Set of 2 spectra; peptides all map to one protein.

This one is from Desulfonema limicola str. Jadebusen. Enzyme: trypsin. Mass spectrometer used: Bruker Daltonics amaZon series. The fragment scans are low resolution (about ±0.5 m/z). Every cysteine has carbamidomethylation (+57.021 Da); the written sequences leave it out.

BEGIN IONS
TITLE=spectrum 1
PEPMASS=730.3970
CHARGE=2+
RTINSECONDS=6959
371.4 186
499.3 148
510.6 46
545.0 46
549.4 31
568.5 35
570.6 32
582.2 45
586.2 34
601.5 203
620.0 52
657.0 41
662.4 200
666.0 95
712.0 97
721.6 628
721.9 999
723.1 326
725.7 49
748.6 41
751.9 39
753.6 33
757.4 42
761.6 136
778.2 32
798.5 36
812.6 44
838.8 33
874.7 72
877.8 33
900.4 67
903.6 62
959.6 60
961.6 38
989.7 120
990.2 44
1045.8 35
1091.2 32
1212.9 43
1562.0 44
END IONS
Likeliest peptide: EELVDLVYKPVR
Assignment confidence: firm
Peak assignments:
mz,ion
371.4,y3
499.3,y4
545.0,y9(2+)
568.5,b5-18
586.2,b5
601.5,y10(2+)
657.0,y11-18(2+)
662.4,y5
666.0,y11(2+)
721.6,parent-18(2+)
761.6,y6
798.5,b7
874.7,y7
961.6,b8
989.7,y8

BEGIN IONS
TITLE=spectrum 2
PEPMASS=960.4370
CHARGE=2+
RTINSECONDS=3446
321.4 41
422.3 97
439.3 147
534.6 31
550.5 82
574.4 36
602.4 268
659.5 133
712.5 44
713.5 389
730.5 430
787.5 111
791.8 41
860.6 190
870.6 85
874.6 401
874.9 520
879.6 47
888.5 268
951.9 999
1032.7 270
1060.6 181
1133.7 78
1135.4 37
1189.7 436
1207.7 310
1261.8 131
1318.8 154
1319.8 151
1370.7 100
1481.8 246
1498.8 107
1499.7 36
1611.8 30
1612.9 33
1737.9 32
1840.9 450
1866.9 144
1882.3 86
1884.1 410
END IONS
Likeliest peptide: ATHEYGAGTATFYQTSSK
Assignment confidence: firm
Peak assignments:
mz,ion
321.4,y3
422.3,y4
439.3,b4
550.5,y5
574.4,a5
602.4,b5
659.5,b6
712.5,b7-18
713.5,y6
730.5,b7
787.5,b8
860.6,y7
870.6,b9-18
874.9,y16(2+)
888.5,b9
951.9,parent-18(2+)
1032.7,y9
1060.6,b11
1133.7,y10
1189.7,b12-18
1207.7,b12
1261.8,y12
1318.8,y13
1319.8,y13 M+1
1370.7,b13
1481.8,y14
1498.8,b14
1499.7,b14 M+1

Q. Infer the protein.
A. AprA (aprA, A6YCU1).

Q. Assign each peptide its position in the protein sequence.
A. EELVDLVYKPVR (498-509), ATHEYGAGTATFYQTSSK (540-557).

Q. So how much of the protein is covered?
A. 5%, that is 30 of 609 residues.